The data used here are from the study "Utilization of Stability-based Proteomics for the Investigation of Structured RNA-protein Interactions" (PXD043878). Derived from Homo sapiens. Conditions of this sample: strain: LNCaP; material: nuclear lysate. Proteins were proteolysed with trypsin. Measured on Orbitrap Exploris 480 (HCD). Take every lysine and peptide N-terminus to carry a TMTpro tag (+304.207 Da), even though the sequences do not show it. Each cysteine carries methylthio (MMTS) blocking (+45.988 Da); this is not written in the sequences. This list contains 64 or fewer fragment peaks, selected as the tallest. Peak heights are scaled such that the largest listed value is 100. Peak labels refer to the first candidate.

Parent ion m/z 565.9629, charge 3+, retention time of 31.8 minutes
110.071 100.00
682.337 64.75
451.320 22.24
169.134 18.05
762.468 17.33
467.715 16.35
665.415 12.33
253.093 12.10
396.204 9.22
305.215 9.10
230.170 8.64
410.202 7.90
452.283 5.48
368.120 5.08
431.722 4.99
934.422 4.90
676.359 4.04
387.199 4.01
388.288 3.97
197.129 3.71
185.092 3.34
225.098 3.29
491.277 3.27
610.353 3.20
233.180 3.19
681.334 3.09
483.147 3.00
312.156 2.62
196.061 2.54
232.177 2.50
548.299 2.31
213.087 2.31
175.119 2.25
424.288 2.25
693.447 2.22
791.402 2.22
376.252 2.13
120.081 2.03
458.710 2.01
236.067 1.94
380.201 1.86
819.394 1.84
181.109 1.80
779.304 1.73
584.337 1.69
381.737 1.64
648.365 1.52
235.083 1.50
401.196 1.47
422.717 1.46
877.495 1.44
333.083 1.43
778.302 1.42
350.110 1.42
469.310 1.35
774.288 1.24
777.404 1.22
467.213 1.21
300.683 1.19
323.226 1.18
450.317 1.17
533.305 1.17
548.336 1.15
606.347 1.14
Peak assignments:
y(1): 451.32
y(3): 665.42
y(4): 762.47
y(4) 2+: 381.74
y(5): 877.50
b(1): 452.28
b(3): 682.34
b(4): 819.39
b(4) 2+: 410.20
b(5): 934.42
b(5) 2+: 467.72
y(2)-H2O: 548.34
b(4)-H2O 2+: 401.20
b(5)-H2O 2+: 458.71
a(1): 424.29
a(4): 791.40
internal PV-CO: 169.13
internal DP-CO: 185.09
internal PV: 197.13
internal DP: 213.09
internal DH-CO: 225.10
internal DH: 253.09
internal DPV: 312.16
internal DDH: 368.12
internal DDHD: 483.15
imm H: 110.07
imm F: 120.08
intact tag: 305.22
Best candidate: FDDHDPVDK - 99%
Mods: only the fixed ones
Molecular formula: C63[13C]14H116N14[15N]4O24
Error: -5.4 ppm
Share of listed intensity explained: 79%
Source protein: Heterogeneous nuclear ribonucleoproteins A2/B1 (HNRNPA2B1, P22626)
Position in protein: 160-168
Organism: Homo sapiens